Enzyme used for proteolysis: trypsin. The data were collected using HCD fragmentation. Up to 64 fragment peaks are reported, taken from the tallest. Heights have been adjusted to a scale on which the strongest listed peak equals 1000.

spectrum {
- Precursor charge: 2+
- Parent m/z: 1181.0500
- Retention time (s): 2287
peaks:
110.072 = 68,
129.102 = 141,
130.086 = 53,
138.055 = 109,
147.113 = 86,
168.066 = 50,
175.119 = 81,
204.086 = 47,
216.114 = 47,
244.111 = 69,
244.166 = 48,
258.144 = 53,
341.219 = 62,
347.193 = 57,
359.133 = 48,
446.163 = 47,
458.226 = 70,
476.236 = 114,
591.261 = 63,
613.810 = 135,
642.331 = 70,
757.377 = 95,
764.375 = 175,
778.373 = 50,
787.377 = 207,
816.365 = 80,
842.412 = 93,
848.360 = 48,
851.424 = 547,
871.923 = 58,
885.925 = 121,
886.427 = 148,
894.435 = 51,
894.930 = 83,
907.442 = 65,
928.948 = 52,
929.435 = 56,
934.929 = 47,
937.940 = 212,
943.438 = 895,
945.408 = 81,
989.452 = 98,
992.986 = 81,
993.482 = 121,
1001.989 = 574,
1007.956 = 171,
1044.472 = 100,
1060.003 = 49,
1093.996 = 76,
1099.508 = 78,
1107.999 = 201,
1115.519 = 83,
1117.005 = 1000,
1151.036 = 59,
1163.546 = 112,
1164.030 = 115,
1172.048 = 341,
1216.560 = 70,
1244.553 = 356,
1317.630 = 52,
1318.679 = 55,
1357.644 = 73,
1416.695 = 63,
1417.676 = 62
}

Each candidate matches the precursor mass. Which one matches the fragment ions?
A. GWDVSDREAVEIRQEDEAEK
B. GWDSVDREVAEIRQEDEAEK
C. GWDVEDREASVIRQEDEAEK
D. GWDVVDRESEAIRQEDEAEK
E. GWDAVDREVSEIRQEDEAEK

Select B (GWDSVDREVAEIRQEDEAEK).

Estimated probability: 99%
Ions assigned: y1-18 = 129.10, y1-17 = 130.09, y1 = 147.11, a2 = 216.11, b2 = 244.11, y2-18 = 258.14, y3 = 347.19, b3 = 359.13, b4 = 446.16, y4-18 = 458.23, y4 = 476.24, y5 = 591.26, b13^2+ = 757.38, y13-18^2+ = 764.38, b7 = 816.37, y14-18^2+ = 842.41, y7 = 848.36, y14^2+ = 851.42, b15^2+ = 885.93, b15^2+ M+1 = 886.43, b16-17^2+ = 934.93, b16^2+ = 943.44, b8 = 945.41, y17-18^2+ = 992.99, y17-17^2+ = 993.48, y17^2+ = 1001.99, b17^2+ = 1007.96, b9 = 1044.47, b19^2+ = 1108.00, b10 = 1115.52, parent-18^2+ = 1172.05, a11 = 1216.56, b11 = 1244.55, y11 = 1317.63, b12 = 1357.64, y12 = 1416.70